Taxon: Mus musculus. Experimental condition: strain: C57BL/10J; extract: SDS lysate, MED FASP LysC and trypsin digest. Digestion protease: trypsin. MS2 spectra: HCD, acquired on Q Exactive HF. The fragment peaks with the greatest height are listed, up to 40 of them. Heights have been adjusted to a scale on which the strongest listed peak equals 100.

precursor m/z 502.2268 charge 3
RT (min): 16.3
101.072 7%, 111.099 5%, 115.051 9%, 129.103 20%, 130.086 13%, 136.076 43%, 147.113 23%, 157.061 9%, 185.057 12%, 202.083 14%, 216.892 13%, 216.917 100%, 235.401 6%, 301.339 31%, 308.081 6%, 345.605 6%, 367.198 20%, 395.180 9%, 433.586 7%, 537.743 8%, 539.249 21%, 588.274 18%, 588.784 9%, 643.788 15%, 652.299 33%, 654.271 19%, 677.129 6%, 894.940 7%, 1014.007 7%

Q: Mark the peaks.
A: 147.11 y1, 367.20 y3, 539.25 y5, 654.27 y6, 537.74 y9++, 588.27 y10++, 652.30 y11++, 202.08 b2, 129.10 y1-H2O, 130.09 y1-NH3, 643.79 y11-NH3++, 185.06 b2-NH3, 101.07 Imm-Q, 136.08 Imm-Y

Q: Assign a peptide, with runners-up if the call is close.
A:
#1 SNQTRTYDGDGYK	99%

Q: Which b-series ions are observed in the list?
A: b2.

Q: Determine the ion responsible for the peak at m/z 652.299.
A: m/z 652.299 is due to y11++, that is, the last 11 residues (QTRTYDGDGYK), charge 2+.

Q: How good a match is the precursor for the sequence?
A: Calculated m/z 502.2269 implies an error of -0.3 ppm.

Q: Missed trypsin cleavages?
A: 1, C-terminal to R5.